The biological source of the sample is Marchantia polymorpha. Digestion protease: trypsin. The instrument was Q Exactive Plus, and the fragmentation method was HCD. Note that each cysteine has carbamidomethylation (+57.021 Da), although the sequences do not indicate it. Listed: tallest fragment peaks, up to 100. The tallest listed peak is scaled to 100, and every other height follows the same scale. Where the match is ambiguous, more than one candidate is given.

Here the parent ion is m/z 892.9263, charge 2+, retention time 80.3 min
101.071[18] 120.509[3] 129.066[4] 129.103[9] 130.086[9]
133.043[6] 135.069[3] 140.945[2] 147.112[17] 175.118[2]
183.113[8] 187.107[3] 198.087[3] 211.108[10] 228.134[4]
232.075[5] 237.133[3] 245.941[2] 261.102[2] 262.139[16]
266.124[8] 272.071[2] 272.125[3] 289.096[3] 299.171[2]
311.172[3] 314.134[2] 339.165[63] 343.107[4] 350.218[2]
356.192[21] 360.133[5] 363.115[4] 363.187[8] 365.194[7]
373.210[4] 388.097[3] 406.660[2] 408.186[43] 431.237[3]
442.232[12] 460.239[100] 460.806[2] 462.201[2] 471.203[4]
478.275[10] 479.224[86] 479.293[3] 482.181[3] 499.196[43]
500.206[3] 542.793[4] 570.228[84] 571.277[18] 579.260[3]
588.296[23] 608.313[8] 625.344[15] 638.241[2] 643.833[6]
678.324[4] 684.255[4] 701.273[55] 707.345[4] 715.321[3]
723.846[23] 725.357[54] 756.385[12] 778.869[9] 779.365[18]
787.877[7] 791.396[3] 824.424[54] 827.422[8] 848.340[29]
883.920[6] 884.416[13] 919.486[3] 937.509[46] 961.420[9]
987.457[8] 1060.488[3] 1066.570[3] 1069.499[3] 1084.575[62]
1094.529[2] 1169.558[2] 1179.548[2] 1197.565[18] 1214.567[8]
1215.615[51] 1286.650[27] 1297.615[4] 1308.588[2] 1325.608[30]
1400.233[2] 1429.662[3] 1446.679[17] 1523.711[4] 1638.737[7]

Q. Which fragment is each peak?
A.
147.112,y1 +K
262.139,y2 +D
363.187,y3 +T
460.239,y4 +P
588.296,y5 +Q
725.357,y6 +H
824.424,y7 +V
937.509,y8 +I
1084.575,y9 +F
542.793,y9 2+
1215.615,y10 +M
608.313,y10 2+
1286.650,y11 +A
643.833,y11 2+
1446.679,y12 +C
723.846,y12 2+
787.877,y13 2+ +Q
211.108,b2 +[-17.0265]-QV
339.165,b3 +Q
499.196,b4 +C
570.228,b5 +A
701.273,b6 +M
848.340,b7 +F
961.420,b8 +I
1060.488,b9 +V
1325.608,b11 +HQ
1523.711,b13 +PT
1638.737,b14 +D
129.103,y1-H2O
130.086,y1-NH3
442.232,y4-H2O
571.277,y5-NH3
707.345,y6-H2O
1066.570,y9-H2O
1429.662,y12-NH3
778.869,y13-H2O 2+
779.365,y13-NH3 2+
1179.548,b10-H2O
1308.588,b11-NH3
183.113,a2
311.172,a3
471.203,a4
1297.615,a11
883.920,parent-H2O 2+
884.416,parent-NH3 2+
228.134,VQ internal
232.075,CA internal
237.133,VH internal
261.102,QC-CO internal
266.124,HQ internal
289.096,QC internal
314.134,PTD internal
350.218,IVH internal
360.133,QCA internal
363.115,CAM internal
365.194,VHQ internal
478.275,IVHQ internal
101.071,Imm-Q
133.043,Imm-C(cam)

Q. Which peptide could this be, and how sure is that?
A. {"[-17.0265]-QVQCAMFIVHQPTDK": "99%"}

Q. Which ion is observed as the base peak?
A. m/z 460.239 corresponds to y4, i.e. the last 4 residues (PTDK), charge 1+.

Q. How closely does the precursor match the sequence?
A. Theory gives m/z 892.9266; the error is then -0.3 ppm.

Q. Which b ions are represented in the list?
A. b2, b3, b4, b5, b6, b7, b8, b9, b11, b13 and b14.